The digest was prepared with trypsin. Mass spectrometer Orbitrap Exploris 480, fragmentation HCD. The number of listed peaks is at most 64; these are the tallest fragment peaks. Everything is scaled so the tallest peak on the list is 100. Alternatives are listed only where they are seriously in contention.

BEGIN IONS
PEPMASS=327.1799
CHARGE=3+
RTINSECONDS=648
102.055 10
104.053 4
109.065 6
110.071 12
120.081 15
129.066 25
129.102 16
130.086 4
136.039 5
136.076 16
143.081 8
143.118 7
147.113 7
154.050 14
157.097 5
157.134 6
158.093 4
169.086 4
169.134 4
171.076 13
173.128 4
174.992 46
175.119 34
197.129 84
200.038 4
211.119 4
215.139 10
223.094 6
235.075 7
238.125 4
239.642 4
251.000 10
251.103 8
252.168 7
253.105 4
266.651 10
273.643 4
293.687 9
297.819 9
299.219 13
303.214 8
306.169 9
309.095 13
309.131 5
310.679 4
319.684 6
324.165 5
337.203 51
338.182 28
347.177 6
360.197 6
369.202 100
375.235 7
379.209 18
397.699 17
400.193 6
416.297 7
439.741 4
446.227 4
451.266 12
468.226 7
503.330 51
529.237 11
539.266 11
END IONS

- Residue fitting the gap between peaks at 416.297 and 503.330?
  The difference is 87.033, which corresponds to serine (S), residue mass 87.032.

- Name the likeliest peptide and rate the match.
  1. EISM(ox)SIKR: very strong, 99%

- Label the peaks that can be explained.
  y1 at 175.119, y2 at 303.214, y3 at 416.297, y4 at 503.330, y4++ at 252.168, y6++ at 369.202, y1-NH3 at 158.093, y6-CH4SO++ at 337.203, y6-H2O++ at 360.197, a1 at 102.055, a2 at 215.139, imm M at 104.053